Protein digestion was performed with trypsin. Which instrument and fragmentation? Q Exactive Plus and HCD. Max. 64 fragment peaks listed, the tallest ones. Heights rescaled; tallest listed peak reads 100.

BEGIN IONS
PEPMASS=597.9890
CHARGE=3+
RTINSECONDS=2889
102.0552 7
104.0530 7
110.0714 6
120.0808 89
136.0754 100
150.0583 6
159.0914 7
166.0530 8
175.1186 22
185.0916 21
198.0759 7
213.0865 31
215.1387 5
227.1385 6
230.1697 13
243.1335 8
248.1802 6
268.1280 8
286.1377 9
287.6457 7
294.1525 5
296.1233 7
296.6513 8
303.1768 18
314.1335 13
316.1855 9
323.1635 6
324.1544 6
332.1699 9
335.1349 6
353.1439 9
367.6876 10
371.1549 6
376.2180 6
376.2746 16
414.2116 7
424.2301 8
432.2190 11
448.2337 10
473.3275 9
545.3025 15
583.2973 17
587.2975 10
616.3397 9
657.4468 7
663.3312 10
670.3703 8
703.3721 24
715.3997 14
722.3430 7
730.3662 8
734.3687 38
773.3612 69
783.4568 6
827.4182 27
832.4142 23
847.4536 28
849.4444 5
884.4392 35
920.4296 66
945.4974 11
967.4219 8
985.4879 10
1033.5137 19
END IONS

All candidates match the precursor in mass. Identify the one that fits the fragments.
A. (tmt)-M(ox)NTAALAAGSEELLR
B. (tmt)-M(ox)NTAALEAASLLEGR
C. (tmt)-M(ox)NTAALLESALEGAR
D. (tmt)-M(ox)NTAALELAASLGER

The answer is C.

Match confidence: 0.99
Annotated peaks: {"b5": 734.3687, "b6": 847.4536, "y7": 703.3721, "y8": 832.4142, "y1": 175.1186, "y3": 303.1768, "y5": 545.3025, "tag ion": 230.1697, "y4": 432.2190, "y9": 945.4974, "b4": 663.3312, "y6": 616.3397, "b5-CH4SO": 670.3703, "y4-H2O": 414.2116, "imm(E)": 102.0552, "imm(M)": 104.0530, "b6-CH4SO": 783.4568}